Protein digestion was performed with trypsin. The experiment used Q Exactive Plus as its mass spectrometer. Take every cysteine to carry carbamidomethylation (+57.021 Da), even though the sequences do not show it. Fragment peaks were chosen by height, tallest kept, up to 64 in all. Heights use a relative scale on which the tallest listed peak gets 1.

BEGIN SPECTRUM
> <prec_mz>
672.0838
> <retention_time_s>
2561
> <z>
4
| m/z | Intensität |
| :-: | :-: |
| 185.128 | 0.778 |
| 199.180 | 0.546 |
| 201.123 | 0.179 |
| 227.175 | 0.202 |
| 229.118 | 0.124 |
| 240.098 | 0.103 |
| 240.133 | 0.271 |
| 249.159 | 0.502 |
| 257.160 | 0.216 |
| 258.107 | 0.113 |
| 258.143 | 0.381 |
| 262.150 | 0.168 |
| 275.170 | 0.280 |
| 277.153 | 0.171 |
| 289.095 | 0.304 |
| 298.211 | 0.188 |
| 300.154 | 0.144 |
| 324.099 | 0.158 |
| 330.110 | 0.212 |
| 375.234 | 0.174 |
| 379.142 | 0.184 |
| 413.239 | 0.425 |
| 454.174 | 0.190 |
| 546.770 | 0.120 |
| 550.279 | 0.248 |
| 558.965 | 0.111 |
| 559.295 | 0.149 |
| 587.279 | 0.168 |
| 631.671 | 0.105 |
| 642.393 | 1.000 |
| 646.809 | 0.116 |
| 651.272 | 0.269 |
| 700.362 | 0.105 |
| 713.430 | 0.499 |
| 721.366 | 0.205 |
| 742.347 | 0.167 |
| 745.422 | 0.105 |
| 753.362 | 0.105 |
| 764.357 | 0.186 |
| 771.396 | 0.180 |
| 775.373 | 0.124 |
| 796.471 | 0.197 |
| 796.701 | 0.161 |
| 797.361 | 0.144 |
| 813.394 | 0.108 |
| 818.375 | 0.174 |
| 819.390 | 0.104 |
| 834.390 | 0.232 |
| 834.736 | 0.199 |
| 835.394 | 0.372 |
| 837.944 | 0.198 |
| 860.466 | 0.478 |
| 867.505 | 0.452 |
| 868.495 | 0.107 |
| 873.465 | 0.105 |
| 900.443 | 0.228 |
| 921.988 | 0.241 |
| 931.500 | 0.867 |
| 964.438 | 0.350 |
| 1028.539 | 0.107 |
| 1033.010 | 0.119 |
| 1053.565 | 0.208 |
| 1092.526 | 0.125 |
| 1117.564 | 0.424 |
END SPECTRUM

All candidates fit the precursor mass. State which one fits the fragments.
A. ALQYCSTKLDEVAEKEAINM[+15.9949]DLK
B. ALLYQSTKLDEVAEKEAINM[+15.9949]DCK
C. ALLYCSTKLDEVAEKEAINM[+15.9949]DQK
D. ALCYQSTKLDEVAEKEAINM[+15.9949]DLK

The answer is C, ALLYCSTKLDEVAEKEAINM[+15.9949]DQK.

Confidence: 99%
Interpreted peaks: [(185.128, "b2"), (257.160, "y2-H2O"), (258.143, "y2-NH3"), (275.170, "y2"), (298.211, "b3"), (300.154, "internal EVA"), (546.770, "y9^2"), (587.279, "y5-CH4SO"), (646.809, "y11^2"), (651.272, "y5"), (700.362, "y6-CH4SO"), (742.347, "y19^3"), (764.357, "y6"), (771.396, "y7-CH4SO"), (796.701, "y20^3"), (818.375, "y14^2"), (834.390, "y21^3"), (835.394, "y7"), (900.443, "y8-CH4SO"), (964.438, "y8"), (1028.539, "y9-CH4SO"), (1033.010, "y18^2"), (1092.526, "y9")]